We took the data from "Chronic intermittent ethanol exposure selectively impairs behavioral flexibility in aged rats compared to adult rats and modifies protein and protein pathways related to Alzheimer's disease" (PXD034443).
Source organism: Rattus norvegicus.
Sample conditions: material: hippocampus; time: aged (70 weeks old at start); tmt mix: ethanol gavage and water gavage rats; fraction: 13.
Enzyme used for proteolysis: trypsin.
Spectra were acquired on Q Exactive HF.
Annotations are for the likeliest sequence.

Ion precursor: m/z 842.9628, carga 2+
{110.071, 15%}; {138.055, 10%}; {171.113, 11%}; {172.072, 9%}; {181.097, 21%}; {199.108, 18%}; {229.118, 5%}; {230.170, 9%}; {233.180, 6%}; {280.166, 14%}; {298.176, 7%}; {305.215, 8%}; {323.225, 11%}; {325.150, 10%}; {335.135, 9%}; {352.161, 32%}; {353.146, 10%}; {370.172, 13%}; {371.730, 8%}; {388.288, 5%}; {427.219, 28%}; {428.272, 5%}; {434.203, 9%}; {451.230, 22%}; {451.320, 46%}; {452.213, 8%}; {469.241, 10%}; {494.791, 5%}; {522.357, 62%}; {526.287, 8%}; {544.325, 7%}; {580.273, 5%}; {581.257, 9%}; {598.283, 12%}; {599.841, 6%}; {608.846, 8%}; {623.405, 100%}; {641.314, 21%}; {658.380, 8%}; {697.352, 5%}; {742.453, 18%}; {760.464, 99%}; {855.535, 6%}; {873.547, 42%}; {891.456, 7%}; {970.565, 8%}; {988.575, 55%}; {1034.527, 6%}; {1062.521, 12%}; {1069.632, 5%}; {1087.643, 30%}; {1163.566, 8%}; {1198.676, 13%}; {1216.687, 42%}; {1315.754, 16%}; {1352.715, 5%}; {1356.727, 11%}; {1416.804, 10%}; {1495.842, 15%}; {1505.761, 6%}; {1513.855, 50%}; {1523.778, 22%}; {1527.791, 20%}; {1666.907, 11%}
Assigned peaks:
- imm(H), 110.071
- int(PT-CO), 171.113
- b2+, 172.072
- int(PT-H2O), 181.097
- int(PT), 199.108
- int(VE), 229.118
- int(PTV-H2O), 280.166
- int(PTV), 298.176
- tag ion, 305.215
- b4-H2O+, 352.161
- b4-NH3+, 353.146
- b4+, 370.172
- int(PTVE), 427.219
- b5-H2O+, 451.230
- y1+, 451.320
- b5-NH3+, 452.213
- b5+, 469.241
- y6++, 494.791
- y2+, 522.357
- int(PTVEV), 526.287
- y7++, 544.325
- b6-H2O+, 580.273
- b6-NH3+, 581.257
- b6+, 598.283
- y8-H2O++, 599.841
- y8++, 608.846
- y3+, 623.405
- int(PTVEVD), 641.314
- y9++, 658.380
- b7+, 697.352
- y4-H2O+, 742.453
- y4+, 760.464
- y5-H2O+, 855.535
- y5+, 873.547
- y6-H2O+, 970.565
- y6+, 988.575
- a10+, 1034.527
- b10+, 1062.521
- y7-H2O+, 1069.632
- y7+, 1087.643
- b11+, 1163.566
- y8-H2O+, 1198.676
- y8+, 1216.687
- y9+, 1315.754
- y10+, 1416.804
- y11-H2O+, 1495.842
- y11+, 1513.855
Top candidate: GNPTVEVDLHTAK(+304.21)
Confidence: firm, 99%
Alternative assignments: n/a
Modifications: a TMTpro tag on K13 | Error: -0.4 ppm | Share of listed intensity explained: 85% | Bond coverage: 11 of 12 | Order not fixed by the main ion series: G1-N2